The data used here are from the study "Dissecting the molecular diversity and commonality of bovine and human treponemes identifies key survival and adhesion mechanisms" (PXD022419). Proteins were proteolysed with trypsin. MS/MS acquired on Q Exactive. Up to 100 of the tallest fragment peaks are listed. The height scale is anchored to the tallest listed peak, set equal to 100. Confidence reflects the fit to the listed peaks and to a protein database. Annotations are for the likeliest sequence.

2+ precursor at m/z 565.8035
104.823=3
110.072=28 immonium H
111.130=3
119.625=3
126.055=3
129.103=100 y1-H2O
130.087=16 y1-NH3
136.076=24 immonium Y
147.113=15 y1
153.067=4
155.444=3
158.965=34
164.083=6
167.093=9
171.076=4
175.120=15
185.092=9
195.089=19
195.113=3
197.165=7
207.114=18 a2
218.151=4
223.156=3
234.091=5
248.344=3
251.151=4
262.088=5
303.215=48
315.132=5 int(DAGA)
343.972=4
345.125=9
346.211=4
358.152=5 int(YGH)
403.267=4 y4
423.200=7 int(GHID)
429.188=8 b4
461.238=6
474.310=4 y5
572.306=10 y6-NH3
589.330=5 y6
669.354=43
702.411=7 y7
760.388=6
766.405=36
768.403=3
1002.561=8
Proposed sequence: AYGHIDAGAKK 0.99
Modifications: none
Elemental formula: C50H79N15O15
Monoisotopic mass: 1129.5880 Da
Precursor error: +3.9 ppm
Intensity explained: 45%
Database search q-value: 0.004
Precursor neutral mass: 1129.592 Da
Residues the ladder does not order: A1-H4, G8-K10